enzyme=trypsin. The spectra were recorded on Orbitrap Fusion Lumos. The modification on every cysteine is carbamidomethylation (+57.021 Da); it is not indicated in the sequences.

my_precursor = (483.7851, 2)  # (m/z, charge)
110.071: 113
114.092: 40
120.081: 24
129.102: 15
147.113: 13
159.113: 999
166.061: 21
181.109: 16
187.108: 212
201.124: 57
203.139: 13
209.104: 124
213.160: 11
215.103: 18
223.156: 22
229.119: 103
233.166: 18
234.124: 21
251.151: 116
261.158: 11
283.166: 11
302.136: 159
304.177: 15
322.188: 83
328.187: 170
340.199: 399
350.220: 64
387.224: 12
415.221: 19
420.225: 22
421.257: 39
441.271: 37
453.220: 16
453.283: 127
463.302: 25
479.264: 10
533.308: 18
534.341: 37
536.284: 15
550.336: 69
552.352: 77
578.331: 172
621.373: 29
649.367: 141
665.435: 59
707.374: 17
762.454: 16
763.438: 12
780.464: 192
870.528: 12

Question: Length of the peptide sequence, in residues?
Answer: A total of 9 residues.

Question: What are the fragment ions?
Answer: 203.139 y2, 340.199 y3, 453.283 y4, 552.352 y5, 665.435 y6, 780.464 y7, 187.108 b2, 302.136 b3, 415.221 b4, 114.092 y1-H2O, 322.188 y3-H2O, 762.454 y7-H2O, 159.113 a2, 387.224 a4, 181.109 int(HA-CO), 201.124 int(DL-CO), 209.104 int(HA), 213.160 int(LV), 215.103 int(VD), 223.156 int(IH-CO), 229.119 int(DL), 251.151 int(IH), 328.187 int(VDL), 350.220 int(VIH), 421.257 int(VIHA), 441.271 int(DLVI), 463.302 int(LVIH), 110.071 imm(H)

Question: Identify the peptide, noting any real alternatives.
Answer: SVDLVIHAL - 99%